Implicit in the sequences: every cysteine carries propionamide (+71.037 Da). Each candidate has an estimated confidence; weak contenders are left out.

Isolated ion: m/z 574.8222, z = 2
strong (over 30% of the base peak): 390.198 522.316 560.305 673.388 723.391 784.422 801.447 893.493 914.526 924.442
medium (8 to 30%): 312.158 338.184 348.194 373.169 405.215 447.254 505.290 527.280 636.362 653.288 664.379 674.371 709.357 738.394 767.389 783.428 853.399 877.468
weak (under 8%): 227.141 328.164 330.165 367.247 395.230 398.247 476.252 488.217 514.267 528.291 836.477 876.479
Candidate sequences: {"AYLQLGINEK": 0.99}
Modified residues: none | Elemental formula: C52H85N13O16 | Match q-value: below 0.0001 | Protein's organism: Homo sapiens | Precursor neutral mass: 1147.630 Da | Order not shown by the fragments: A1-Y2, G6-I7, N8-K10
What each peak is: {"390.20": "y3", "560.31": "y5", "673.39": "y6", "801.45": "y7", "914.53": "y8", "348.19": "b3", "476.25": "b4", "373.17": "y3-NH3", "783.43": "y7-H2O", "784.42": "y7-NH3", "405.22": "internal-YLQ"}

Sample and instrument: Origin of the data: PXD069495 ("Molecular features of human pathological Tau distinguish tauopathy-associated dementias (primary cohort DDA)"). This one is from Homo sapiens. Enzyme: trypsin. Recorded on timsTOF Pro.